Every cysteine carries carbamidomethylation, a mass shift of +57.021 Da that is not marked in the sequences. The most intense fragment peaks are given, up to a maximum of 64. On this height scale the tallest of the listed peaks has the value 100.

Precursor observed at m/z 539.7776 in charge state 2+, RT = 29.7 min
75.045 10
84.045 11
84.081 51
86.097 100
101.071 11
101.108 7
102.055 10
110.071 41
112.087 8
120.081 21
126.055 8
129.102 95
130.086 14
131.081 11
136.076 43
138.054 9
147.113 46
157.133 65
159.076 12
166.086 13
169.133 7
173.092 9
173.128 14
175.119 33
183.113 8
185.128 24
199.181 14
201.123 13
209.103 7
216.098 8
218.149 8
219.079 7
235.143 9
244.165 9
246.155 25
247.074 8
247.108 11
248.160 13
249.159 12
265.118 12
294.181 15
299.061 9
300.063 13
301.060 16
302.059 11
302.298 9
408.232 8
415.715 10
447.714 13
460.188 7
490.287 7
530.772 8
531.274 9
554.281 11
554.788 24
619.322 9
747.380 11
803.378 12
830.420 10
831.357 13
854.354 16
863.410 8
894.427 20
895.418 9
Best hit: AIM[+15.9949]QEIETK, confident, 99%
Mods: oxidation on M3
Formula: C45H79N11O17S
Cleavages seen: 6 of 8
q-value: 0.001
Precursor neutral mass: 1077.541 Da
Stretches of unproven order: A1-I2, I6-E7
Ions assigned: {"y1": 147.113, "y2": 248.160, "y4": 490.287, "y5": 619.322, "y6": 747.380, "y7": 894.427, "y7 2+": 447.714, "b2": 185.128, "y1-H2O": 129.102, "y1-NH3": 130.086, "y7-CH4SO": 830.420, "y7-CH4SO 2+": 415.715, "a2": 157.133, "prec-H2O 2+": 530.772, "immonium E-H2O": 84.045, "immonium K-NH3": 84.081, "immonium L/I": 86.097, "immonium Q": 101.071, "immonium K": 101.108, "immonium E": 102.055, "prec-H2O 2+ M+1": 531.274}

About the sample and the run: Protein digestion was performed with trypsin.